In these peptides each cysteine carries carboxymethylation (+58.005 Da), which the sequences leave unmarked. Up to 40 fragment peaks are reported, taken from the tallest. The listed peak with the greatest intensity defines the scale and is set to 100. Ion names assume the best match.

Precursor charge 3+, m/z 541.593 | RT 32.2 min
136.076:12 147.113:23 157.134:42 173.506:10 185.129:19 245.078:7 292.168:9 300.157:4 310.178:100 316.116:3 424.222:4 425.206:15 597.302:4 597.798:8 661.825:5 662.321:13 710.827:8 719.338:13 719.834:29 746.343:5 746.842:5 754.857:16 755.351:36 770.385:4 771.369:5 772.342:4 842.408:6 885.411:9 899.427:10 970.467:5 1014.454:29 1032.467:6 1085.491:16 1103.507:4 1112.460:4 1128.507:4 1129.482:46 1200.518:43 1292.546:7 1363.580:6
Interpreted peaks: 147.113 y1 | 310.178 y2 | 425.206 y3 | 597.798 y9²⁺ | 662.321 y10²⁺ | 719.834 y11²⁺ | 755.351 y12²⁺ | 185.129 b2 | 300.157 b3 | 292.168 y2-H2O | 710.827 y11-H2O²⁺ | 746.343 y12-H2O²⁺ | 746.842 y12-NH3²⁺ | 157.134 a2 | 245.078 internal-DE | 316.116 internal-ADE | 136.076 immonium Y
Leading candidate: LADELRQEQDN[Deamidated]YK
Reliability: probable, 90%
Monoisotopic mass: 1621.7584 Da

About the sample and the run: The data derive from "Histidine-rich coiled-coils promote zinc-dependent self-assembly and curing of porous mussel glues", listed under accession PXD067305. Sample origin: Mytilus edulis. Proteolysis was carried out with trypsin. MS instrument: Orbitrap Fusion.